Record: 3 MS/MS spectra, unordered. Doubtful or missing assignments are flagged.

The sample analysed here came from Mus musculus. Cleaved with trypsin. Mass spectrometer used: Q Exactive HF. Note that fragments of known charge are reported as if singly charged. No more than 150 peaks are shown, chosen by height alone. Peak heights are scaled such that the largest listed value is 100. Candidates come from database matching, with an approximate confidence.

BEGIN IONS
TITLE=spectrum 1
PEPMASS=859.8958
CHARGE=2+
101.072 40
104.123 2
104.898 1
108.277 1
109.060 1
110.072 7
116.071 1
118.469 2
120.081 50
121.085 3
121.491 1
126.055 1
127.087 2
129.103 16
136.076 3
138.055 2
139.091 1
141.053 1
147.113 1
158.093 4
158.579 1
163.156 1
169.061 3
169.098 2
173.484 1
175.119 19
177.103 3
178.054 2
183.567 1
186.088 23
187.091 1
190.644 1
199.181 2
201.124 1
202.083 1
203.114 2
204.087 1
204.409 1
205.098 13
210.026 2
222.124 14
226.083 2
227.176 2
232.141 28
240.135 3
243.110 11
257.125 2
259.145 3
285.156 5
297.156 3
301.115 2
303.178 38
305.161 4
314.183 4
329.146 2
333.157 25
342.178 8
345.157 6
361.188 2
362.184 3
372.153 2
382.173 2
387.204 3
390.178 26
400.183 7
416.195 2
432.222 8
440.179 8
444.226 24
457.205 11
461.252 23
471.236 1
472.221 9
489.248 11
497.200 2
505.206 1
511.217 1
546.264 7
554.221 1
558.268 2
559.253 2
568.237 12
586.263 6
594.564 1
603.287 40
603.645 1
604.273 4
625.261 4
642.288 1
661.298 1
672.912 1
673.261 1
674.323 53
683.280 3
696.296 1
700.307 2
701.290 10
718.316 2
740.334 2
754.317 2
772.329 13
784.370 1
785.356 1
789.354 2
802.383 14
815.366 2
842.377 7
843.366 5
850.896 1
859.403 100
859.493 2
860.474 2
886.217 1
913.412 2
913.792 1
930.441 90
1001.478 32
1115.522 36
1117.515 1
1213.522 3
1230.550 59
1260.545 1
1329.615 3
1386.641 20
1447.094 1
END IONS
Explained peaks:
  930.441 b9
  1230.550 b12
  101.072 immonium Q
  303.178 y3
  1115.522 b11
  232.141 y2
  175.119 y1
  772.329 y8-NH3
  457.205 b9-NH3++
  489.248 y5
  472.221 y5-NH3
  432.222 y4
  842.377 b8-NH3
  586.263 y6-H2O
  843.366 y9-NH3
  604.273 y6
  158.093 y1-NH3
  1213.522 b12-NH3
  257.125 AGQ internal
  329.146 AEQ internal
  301.115 GQD internal
  913.412 b9-NH3
  372.153 AGQD internal
  789.354 y8
  700.307 b14-NH3++
  558.268 b11++
  471.236 y5-H2O
  850.896 precursor-H2O++
Proposed sequence: RQ(deam)AEQSSAAGQDGEAGR - 50%; alternatively RQAEQ(deam)SSAAGQDGEAGR - 10%; alternatively RQAEQSSAAGQDGEAGR with an M+1 precursor - 10%; alternatively another sequence or form - 30%
A deamidated peptide is hard to tell from a heavier isotope of the unmodified one.

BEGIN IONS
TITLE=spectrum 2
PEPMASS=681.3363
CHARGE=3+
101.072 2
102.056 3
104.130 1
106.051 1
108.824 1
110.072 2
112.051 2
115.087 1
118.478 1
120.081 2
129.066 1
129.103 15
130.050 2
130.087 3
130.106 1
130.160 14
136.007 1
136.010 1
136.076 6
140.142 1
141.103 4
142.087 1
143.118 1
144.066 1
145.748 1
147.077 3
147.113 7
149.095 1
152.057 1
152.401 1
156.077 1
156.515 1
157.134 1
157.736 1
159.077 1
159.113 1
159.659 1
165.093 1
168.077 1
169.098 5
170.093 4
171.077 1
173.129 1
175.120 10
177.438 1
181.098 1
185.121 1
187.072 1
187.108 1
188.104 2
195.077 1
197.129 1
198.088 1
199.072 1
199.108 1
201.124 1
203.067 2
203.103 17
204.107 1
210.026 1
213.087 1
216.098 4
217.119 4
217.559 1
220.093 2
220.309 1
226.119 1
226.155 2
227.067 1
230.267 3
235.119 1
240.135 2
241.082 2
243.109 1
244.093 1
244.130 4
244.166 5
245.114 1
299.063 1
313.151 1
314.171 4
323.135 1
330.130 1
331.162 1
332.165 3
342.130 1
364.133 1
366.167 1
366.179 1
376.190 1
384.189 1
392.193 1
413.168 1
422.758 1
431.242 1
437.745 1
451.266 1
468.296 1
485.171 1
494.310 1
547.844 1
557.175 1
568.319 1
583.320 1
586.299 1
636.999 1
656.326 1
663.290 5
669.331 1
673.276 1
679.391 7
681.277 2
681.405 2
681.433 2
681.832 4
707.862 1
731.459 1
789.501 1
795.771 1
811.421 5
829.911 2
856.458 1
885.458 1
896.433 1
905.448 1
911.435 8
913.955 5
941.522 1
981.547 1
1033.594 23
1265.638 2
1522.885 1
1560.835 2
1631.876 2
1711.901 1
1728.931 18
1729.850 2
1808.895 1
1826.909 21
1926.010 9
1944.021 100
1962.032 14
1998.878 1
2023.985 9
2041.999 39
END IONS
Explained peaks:
  2041.999 precursor
  1033.594 y9
  1826.909 y17
  1728.931 y17-H3PO4
  175.120 y1
  911.435 b11-H3PO4
  679.391 y6
  913.955 y17++
  216.098 b3
  1631.876 y16-H3PO4
  1265.638 b14-H3PO4
  1729.850 y16
  829.911 y15++
  188.104 a3
  1560.835 y15-H3PO4
  1808.895 y17-H2O
  885.458 b19-H3PO4++
  468.296 y4
  198.088 b3-H2O
  366.179 b5-H2O
  905.448 y17-NH3++
  384.189 b5
  313.151 b4
  451.266 y4-NH3
  226.119 PAG internal
Proposed sequence: GGTPAGSTRGS(ph)PTRPNPPVR - 75%; alternatively GGTPAGS(ph)TRGSPTRPNPPVR - 10%; alternatively another sequence or form - 15%
Same sequence; the site is what is uncertain.

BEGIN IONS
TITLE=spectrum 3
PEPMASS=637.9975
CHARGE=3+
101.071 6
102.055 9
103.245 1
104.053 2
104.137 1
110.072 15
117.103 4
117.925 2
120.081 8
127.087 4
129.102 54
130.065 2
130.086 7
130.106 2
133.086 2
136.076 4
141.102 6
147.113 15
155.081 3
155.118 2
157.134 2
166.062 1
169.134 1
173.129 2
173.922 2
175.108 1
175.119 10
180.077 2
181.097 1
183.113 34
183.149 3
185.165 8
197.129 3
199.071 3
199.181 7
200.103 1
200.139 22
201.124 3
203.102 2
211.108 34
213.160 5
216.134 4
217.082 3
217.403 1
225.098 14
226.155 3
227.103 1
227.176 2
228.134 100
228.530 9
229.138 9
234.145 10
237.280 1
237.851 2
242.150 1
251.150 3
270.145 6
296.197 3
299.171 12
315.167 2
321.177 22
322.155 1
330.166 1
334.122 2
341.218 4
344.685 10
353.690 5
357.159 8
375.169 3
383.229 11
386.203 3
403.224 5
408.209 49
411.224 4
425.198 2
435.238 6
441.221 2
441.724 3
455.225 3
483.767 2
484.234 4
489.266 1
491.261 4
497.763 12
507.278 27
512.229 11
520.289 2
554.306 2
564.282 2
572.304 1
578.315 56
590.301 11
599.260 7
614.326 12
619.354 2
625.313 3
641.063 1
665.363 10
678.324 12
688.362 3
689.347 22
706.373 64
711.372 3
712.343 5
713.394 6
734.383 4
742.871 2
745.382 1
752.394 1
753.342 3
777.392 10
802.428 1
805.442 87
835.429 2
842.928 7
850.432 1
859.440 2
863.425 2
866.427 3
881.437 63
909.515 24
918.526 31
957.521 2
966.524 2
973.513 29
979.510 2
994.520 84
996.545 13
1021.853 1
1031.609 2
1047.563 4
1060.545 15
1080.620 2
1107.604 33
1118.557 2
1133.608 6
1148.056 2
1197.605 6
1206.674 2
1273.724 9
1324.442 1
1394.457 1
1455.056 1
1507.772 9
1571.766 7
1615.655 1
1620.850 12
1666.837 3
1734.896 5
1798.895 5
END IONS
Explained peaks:
  228.134 b2
  211.108 b2-NH3
  973.513 y8
  909.515 y8-CH4SO
  200.139 a2
  1060.545 y9
  110.072 immonium H
  996.545 y9-CH4SO
  678.324 y5
  614.326 y5-CH4SO
  1620.850 y14-CH4SO
  590.301 y10-H2O++
  512.229 SC(pam)IH internal
  383.229 SPVV internal
  777.392 y6
  175.119 y1
  1507.772 y13-CH4SO
  102.055 immonium E
  229.138 b2 isotope
  357.159 LSC(pam)-H2O internal
  842.928 y14++
  1571.766 y13
  713.394 y6-CH4SO
  435.238 y3
  1197.605 y10
  1133.608 y10-CH4SO
  1798.895 y15
  1734.896 y15-CH4SO
  411.224 b4-NH3
  341.218 b3
  375.169 LSC(pam) internal
  1666.837 y14-H2O
  296.197 PVV internal
  742.871 y12++
  104.053 immonium M
  425.198 C(pam)IH internal
  315.167 NLS internal
  564.282 y4
  1118.557 b10-NH3
  859.440 y7-NH3
  322.155 y2
Proposed sequence: LNLSC(pam)IHSPVVNELM(ox)R - 75%; alternatively another sequence or form - 25%